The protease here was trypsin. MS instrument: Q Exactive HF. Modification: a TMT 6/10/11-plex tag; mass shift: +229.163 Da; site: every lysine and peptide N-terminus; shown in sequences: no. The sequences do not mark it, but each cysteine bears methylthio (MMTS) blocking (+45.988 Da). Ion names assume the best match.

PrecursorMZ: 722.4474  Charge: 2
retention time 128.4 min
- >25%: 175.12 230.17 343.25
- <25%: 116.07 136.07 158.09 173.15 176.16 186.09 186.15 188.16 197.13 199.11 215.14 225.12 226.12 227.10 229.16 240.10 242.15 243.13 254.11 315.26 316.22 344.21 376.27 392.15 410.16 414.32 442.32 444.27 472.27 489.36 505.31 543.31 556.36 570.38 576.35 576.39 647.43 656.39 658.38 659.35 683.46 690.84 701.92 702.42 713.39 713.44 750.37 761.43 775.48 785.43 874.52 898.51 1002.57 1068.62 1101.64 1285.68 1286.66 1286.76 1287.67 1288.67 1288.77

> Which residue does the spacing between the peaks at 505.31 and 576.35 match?
Delta = 71.04; match: alanine (A) (residue mass 71.04).

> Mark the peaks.
230.17 [whole tag] | 315.26 [a1] | 343.25 [b1] | 376.27 [y1] | 414.32 [a2] | 442.32 [b2] | 505.31 [y2] | 570.38 [b3] | 576.35 [y3] | 683.46 [b4] | 713.44 [precursor-18^2+] | 761.43 [y5] | 874.52 [y6] | 1002.57 [y7] | 1068.62 [b8] | 1101.64 [y8]

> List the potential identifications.
1. LVQLGQAEK (confident, 99%)

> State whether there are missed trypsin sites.
No missed cleavages.

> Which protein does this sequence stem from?
Ubiquinone biosynthesis protein COQ9, mitochondrial (Coq9, Q8K1Z0, Mus musculus), residues 162 to 170 (shared; other genes: 1).